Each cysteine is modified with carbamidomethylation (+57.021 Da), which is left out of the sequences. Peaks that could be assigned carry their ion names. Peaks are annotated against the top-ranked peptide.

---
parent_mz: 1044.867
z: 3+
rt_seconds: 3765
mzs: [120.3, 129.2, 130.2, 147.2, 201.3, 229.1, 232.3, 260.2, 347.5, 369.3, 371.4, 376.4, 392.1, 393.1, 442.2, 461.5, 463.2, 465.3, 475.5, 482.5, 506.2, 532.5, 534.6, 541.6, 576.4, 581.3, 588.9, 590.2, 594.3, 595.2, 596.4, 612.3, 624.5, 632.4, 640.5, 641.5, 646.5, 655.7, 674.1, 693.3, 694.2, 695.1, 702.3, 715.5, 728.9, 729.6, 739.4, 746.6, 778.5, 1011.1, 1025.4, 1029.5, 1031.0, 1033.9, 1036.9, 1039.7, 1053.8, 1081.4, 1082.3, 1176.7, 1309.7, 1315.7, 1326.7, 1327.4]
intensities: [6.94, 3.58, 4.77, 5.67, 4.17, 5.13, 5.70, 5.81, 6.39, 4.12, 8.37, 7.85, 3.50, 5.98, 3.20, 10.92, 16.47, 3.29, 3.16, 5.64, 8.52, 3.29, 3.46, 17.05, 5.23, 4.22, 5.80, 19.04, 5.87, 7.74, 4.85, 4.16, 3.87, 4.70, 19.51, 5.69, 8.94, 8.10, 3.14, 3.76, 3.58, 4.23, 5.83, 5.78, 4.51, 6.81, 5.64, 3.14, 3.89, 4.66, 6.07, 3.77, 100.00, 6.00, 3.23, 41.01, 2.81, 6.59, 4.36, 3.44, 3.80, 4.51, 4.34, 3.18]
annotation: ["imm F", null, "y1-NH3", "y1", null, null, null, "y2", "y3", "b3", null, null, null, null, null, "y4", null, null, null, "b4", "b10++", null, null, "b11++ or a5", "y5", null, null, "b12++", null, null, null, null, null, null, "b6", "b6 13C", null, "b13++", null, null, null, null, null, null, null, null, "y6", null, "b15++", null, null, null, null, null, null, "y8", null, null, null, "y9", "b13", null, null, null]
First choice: RVIISAPSADAPMFVMGVNHEK(+43.01)YDNSLK
Confidence in the match: 85%
Mods: carbamylation on K22 | Elemental formula: C137H218N38O42S2 | Share of listed intensity explained: 38% | Measured neutral mass: 3131.579 Da | Order not fixed by the main ion series: R1-I3, S5-A6, P7-D10, A11-P12, F14-V15, M16-N19, E21-K22

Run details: Species in the dataset: Homo sapiens and Mus musculus. Conditions of this sample: genotype: Abca4-/-Rdh8-/- double knockout; material: retina. The enzyme used for digestion was trypsin. The fragmentation method was HCD, and the measurements were made on Orbitrap Fusion Lumos. Fragment tolerance: 0.5 m/z.